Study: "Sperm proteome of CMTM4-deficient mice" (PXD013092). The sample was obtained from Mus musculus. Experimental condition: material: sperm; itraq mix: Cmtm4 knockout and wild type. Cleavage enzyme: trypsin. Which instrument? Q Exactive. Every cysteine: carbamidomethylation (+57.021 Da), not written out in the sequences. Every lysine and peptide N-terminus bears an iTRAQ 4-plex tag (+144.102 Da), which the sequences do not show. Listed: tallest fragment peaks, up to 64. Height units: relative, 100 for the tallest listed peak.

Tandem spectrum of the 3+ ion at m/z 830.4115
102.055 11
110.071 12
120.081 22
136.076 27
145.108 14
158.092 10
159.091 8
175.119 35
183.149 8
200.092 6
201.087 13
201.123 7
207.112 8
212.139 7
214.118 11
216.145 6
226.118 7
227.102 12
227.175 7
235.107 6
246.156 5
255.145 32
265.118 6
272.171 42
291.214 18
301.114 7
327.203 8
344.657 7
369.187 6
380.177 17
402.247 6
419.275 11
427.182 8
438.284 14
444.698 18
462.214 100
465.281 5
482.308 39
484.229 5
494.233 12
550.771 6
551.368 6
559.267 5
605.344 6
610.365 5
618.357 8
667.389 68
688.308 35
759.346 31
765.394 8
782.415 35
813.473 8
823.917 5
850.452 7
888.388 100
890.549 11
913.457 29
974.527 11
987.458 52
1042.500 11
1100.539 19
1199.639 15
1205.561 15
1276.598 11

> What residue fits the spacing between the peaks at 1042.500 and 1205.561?
Difference 163.061, in line with tyrosine (Y) (residue mass 163.063).

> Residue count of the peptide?
21 amino acid residues.

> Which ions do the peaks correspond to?
y1 +R = 175.12 | y2 +P = 272.17 | y4 +PL = 482.31 | y5 +Q = 610.37 | y6 +G = 667.39 | y7 +N[Deamidated] = 782.42 | y8 +M = 913.46 | y9 +E = 1042.50 | y10 +Y = 1205.56 | y11 +A = 1276.60 | b1 +A = 216.15 | b3 +MD = 462.21 | b4 +P = 559.27 | b5 +E = 688.31 | b6 +A = 759.35 | b7 +E = 888.39 | b8 +V = 987.46 | b9 +L = 1100.54 | y1-NH3 = 158.09 | y2-NH3 = 255.15 | y4-NH3 = 465.28 | y7-NH3 = 765.39 | internal-EA = 201.09 | internal-AY-CO = 207.11 | internal-QP = 226.12 | internal-PE = 227.10 | internal-LL = 227.18 | internal-AY = 235.11 | internal-N[Deamidated]GQ = 301.11 | internal-PEAE = 427.18 | immonium E = 102.06 | immonium Y = 136.08 | intact tag = 145.11

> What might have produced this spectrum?
AMDPEAEVLLAYEMN[Deamidated]GQPLPR (confidence 99%)